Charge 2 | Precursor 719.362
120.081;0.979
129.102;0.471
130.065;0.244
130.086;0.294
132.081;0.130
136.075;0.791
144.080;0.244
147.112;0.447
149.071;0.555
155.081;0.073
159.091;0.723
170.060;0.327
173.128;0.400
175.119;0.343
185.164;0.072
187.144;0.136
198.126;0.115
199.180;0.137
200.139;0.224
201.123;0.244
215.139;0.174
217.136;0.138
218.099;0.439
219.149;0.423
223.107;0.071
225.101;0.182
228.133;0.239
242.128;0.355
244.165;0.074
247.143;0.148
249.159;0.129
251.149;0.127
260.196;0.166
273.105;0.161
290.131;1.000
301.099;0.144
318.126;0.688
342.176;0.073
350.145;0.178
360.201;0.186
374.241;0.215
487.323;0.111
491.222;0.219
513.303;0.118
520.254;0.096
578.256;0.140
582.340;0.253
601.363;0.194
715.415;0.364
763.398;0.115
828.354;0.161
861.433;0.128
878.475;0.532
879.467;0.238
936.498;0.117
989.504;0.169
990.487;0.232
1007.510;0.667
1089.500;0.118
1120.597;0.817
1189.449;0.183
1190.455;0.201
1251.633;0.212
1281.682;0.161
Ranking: {"WMIQ[Deamidated]YNNLNLK": 0.95}
Modified residues: deamidation on Q4
Molecular formula: C66H100N16O18S
Species: Homo sapiens
Precursor neutral mass: 1436.709 Da
Order not shown by the fragments: none
Explained peaks:
120.081;0.979 (?)
129.102;0.471 (y(1)-H2O)
130.065;0.244 (?)
130.086;0.294 (y(1)-NH3)
132.081;0.130 (?)
136.075;0.791 (Y immonium)
144.080;0.244 (?)
147.112;0.447 (y(1))
149.071;0.555 (?)
155.081;0.073 (?)
159.091;0.723 (W immonium)
170.060;0.327 (?)
173.128;0.400 (?)
175.119;0.343 (?)
185.164;0.072 (?)
187.144;0.136 (?)
198.126;0.115 (?)
199.180;0.137 (?)
200.139;0.224 (int(NL-CO))
201.123;0.244 (?)
215.139;0.174 (?)
217.136;0.138 (?)
218.099;0.439 (?)
219.149;0.423 (?)
223.107;0.071 (?)
225.101;0.182 (?)
228.133;0.239 (int(NL))
242.128;0.355 (?)
244.165;0.074 (?)
247.143;0.148 (?)
249.159;0.129 (?)
251.149;0.127 (?)
260.196;0.166 (y(2))
273.105;0.161 (?)
290.131;1.000 (a(2))
301.099;0.144 (?)
318.126;0.688 (b(2))
342.176;0.073 (int(NNL))
350.145;0.178 (?)
360.201;0.186 (?)
374.241;0.215 (y(3))
487.323;0.111 (y(4))
491.222;0.219 (?)
513.303;0.118 (?)
520.254;0.096 (?)
578.256;0.140 (?)
582.340;0.253 (?)
601.363;0.194 (y(5))
715.415;0.364 (y(6))
763.398;0.115 (?)
828.354;0.161 (?)
861.433;0.128 (y(7)-NH3)
878.475;0.532 (y(7))
879.467;0.238 (?)
936.498;0.117 (?)
989.504;0.169 (?)
990.487;0.232 (y(8)-NH3)
1007.510;0.667 (y(8))
1089.500;0.118 (?)
1120.597;0.817 (y(9))
1189.449;0.183 (?)
1190.455;0.201 (?)
1251.633;0.212 (y(10))
1281.682;0.161 (?)

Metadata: Species: Homo sapiens. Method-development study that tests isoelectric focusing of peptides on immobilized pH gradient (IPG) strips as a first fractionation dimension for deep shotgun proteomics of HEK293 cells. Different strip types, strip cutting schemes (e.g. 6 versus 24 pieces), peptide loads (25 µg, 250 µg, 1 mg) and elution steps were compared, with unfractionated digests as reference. Peptides were produced with trypsin as the protease. The technique used to fragment the peptides was HCD.